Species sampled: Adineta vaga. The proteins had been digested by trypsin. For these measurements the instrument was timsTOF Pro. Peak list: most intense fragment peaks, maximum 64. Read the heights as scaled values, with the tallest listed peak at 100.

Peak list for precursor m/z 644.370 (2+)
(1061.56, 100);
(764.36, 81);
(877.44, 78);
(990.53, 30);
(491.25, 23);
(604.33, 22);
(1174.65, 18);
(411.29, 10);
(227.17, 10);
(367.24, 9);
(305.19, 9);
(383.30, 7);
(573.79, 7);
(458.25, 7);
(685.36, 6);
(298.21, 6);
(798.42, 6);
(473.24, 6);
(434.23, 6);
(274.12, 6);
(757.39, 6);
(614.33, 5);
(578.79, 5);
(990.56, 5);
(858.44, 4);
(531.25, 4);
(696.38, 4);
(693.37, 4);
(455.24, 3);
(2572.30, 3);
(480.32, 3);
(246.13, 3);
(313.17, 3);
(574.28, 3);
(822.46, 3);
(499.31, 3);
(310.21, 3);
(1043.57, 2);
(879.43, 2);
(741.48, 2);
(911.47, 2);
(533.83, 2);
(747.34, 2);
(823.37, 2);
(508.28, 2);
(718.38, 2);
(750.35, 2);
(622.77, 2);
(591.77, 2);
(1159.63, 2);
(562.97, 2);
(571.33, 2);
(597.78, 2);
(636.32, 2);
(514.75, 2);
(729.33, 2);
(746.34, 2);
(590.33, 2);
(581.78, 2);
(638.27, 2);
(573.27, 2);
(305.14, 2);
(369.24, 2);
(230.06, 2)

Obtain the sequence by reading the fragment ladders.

For precursor m/z 644.370 and charge 2+: neutral mass 1286.725 Da.

y ions read from the C-terminal end; the starting point is water plus a proton (19.018):
y(n) 305.19: +286.17 = unidentified residues
y(n) 434.23: +129.04 = E
y(n) 491.25: +57.02 = G
y(n) 604.33: +113.08 = L/I
y(n) 764.36: +160.03 = C(+57.02)
y(n) 877.44: +113.08 = L/I
y(n) 990.53: +113.09 = L/I
y(n) 1061.56: +71.03 = A
y(n) 1174.65: +113.09 = L/I
Mass difference, last y ion to MH+: 113.08 = L/I

b series, N-terminal residue first, counted from a proton (1.007):
b2 227.17: +226.16 = a gap consistent with L/I + L/I
b3 298.21: +71.04 = A
b4 411.29: +113.08 = L/I

What the steps support is LLALLC(cam)LGE[286.17 Da]; they leave the rest open. L is written for L/I.

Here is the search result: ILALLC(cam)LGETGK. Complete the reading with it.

Gap 286.17 -> TGK (286.164)
The peptide's calculated mass is 1286.727 Da.

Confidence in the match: confident, 99%
Assigned peaks: 227.17 b(2), 246.13 LC(cam)-CO internal, 274.12 LC(cam) internal, 298.21 b(3), 305.19 y(3), 383.30 a(4), 411.29 b(4), 434.23 y(4), 458.25 ALLC(cam) internal, 473.24 y(5)-H2O, 491.25 y(5), 604.33 y(6), 746.34 y(7)-H2O, 747.34 y(7)-NH3, 764.36 y(7), 877.44 y(8), 990.53 y(9), 1043.57 y(10)-H2O, 1061.56 y(10), 1174.65 y(11)